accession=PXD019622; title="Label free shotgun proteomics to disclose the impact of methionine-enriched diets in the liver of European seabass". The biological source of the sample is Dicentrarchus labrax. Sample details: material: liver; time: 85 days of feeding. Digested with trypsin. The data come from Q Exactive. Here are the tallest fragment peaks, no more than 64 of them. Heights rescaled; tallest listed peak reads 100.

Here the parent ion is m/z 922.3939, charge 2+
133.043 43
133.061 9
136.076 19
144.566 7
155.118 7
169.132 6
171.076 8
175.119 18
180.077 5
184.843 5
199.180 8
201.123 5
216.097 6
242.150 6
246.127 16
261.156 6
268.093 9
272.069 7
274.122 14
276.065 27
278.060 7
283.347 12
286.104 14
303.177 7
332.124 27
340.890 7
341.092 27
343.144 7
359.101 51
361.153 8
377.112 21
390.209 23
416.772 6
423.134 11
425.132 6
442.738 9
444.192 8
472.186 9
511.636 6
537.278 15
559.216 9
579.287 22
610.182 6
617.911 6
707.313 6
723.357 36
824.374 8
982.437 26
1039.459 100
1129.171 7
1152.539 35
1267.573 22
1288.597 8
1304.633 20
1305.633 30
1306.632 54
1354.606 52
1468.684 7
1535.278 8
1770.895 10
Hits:
  ESC[Carbamidomethyl]ISDLGGSDWFSQR | 0.90
PTMs: carbamidomethylation on C3
Calculated mass: 1842.7843 Da
Intensity explained: 53%
Cleavages seen: 11 of 15
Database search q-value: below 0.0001
Ions assigned:
y1: 175.119
y2: 303.177
y3: 390.209
y4: 537.278
y5: 723.357
y8: 982.437
y9: 1039.459
y10: 1152.539
y11: 1267.573
y12: 1354.606
b3: 377.112
b3-H2O: 359.101
b4-H2O: 472.186
b5-H2O: 559.216
IS internal: 201.123
SQ internal: 216.097
C[Carbamidomethyl]I-CO internal: 246.127
C[Carbamidomethyl]I internal: 274.122
SC[Carbamidomethyl]I-H2O internal: 343.144
SC[Carbamidomethyl]I internal: 361.153
imm(C(cam)): 133.043